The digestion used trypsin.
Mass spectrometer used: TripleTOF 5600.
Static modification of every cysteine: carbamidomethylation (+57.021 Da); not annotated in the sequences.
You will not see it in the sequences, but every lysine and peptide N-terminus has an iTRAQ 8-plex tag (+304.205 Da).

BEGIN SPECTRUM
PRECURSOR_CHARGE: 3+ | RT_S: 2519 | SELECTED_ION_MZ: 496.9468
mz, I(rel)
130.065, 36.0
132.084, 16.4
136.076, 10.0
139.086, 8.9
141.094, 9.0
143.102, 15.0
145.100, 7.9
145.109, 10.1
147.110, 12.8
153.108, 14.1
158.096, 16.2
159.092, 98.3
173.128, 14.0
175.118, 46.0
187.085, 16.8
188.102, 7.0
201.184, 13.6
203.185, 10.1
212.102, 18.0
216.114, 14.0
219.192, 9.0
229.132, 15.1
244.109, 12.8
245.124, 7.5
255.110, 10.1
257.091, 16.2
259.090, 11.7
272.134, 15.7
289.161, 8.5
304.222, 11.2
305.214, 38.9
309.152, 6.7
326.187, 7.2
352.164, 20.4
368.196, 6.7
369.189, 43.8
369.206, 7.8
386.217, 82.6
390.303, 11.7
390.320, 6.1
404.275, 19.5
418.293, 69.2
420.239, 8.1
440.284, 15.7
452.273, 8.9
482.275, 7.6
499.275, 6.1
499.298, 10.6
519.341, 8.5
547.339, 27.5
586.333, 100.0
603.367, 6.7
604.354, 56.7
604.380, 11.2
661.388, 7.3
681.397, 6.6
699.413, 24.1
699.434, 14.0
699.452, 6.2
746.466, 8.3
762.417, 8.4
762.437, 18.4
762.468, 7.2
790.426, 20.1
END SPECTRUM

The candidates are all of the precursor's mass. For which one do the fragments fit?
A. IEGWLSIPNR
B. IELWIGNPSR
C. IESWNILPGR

Which one? A, IEGWLSIPNR. The counts of b and y ions that match are 10 for A, 3 for B and 3 for C.

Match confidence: 99%
Identified fragments: 159.09: immonium W; 175.12: y1; 212.10: int(PN); 216.11: int(GW-CO); 244.11: int(GW); 272.13: y2-NH3; 289.16: y2; 305.21: cleaved tag; 369.19: y3-NH3; 386.22: y3; 390.30: a1; 418.29: b1; 482.28: y4-NH3; 499.30: y4; 519.34: a2; 547.34: b2; 586.33: y5; 604.35: b3; 681.40: y6-H2O; 699.41: y6; 790.43: b4